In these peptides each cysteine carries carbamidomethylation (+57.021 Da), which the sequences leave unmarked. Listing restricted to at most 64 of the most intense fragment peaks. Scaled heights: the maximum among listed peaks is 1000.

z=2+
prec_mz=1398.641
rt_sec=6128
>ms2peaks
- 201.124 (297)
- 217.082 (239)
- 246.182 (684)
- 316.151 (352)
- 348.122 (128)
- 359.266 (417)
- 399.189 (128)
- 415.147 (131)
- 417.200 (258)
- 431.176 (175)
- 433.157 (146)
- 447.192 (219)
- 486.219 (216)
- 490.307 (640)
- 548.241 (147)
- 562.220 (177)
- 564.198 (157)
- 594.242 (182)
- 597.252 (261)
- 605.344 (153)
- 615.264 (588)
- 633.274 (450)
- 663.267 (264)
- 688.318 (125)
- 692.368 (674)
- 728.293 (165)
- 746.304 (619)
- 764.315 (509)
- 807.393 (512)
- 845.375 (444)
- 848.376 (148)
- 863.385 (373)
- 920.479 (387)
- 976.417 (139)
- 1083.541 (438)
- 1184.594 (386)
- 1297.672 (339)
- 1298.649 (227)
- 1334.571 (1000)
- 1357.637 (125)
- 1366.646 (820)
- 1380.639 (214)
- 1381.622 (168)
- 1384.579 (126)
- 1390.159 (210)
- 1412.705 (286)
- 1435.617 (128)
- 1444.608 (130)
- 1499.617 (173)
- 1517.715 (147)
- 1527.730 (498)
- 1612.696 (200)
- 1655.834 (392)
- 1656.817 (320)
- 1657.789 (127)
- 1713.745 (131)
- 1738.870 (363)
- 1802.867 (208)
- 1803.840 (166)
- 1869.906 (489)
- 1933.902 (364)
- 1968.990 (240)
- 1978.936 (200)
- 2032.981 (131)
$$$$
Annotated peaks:
  201.124 b2
  217.082 int DT
  246.182 y2
  316.151 b3
  348.122 int SEM
  359.266 y3
  399.189 b4-H2O
  417.200 b4
  431.176 int LDSD
  433.157 int DTSE
  447.192 int SEMV
  486.219 b5-H2O
  490.307 y4
  615.264 b6-H2O
  633.274 b6
  692.368 y6
  746.304 b7-H2O
  764.315 b7
  807.393 y7
  845.375 b8-H2O
  848.376 b15-H2O^2
  863.385 b8
  920.479 y8
  976.417 b9-H2O
  1083.541 y9
  1184.594 y10
  1297.672 y11
  1366.646 precursor-CH4SO^2
  1384.579 b12
  1412.705 y12
  1435.617 b13-CH4SO
  1499.617 b13
  1527.730 y13
  1612.696 b14
  1655.834 y14
  1713.745 b15
  1738.870 y15-CH4SO
  1802.867 y15
  1869.906 y16-CH4SO
  1933.902 y16
  2032.981 y17
Interpretation: TVDTSEMVMM[Oxidation]KDDLTYLDSDMLVK
Probability correct: 98%
Lower-ranked matches: nothing close
PTMs: oxidation on M10
Molecular formula: C117H194N26O44S4
Monoisotopic mass: 2795.2625 Da
Neutral mass: 2795.267 Da

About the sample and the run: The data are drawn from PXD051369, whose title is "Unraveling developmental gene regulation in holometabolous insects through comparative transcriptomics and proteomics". The specimen is from Bombyx mori. For digestion, trypsin was used. The spectra come from Orbitrap Exploris 480, and fragmentation was by HCD.